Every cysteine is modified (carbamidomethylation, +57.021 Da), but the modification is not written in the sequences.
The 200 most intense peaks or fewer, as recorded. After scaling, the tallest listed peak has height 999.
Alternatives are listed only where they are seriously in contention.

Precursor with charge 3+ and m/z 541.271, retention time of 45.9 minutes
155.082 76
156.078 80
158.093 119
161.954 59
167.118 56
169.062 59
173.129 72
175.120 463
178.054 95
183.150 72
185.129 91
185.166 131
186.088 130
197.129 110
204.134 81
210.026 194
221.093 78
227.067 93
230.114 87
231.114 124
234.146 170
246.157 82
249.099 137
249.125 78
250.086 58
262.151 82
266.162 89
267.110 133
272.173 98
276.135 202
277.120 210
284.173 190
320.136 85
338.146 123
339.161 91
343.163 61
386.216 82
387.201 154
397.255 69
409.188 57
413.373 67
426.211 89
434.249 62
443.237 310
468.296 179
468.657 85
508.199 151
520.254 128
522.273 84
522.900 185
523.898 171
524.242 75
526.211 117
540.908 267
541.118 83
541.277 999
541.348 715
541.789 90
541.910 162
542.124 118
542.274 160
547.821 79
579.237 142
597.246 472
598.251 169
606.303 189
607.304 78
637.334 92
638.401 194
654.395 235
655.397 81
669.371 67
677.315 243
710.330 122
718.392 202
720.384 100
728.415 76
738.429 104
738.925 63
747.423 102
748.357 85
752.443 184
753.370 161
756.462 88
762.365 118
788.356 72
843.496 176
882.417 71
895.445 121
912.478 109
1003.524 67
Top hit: EHAMGAICNGIALHK (0.99)
Formula: C68H112N22O20S2
Bonds covered: 10 of 14
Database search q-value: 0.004
Taxon: Chlamydomonas reinhardtii
Order not fixed by the main ion series: E1-H2, M4-G5, G10-I11, H14-K15
Fragment assignments: 284.173 -> y2, 397.255 -> y3, 468.296 -> y4, 638.401 -> y6, 752.443 -> y7, 912.478 -> y8, 267.110 -> b2, 338.146 -> b3, 526.211 -> b5, 597.246 -> b6, 710.330 -> b7, 266.162 -> y2-H2O, 895.445 -> y8-NH3, 249.099 -> b2-H2O, 320.136 -> b3-H2O, 508.199 -> b5-H2O, 579.237 -> b6-H2O, 598.251 -> b6 isotope

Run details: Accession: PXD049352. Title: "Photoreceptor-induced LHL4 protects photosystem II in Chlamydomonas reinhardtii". Sample source (organism): Chlamydomonas reinhardtii. For digestion, trypsin was used. The mass spectrometer was Orbitrap Exploris 480.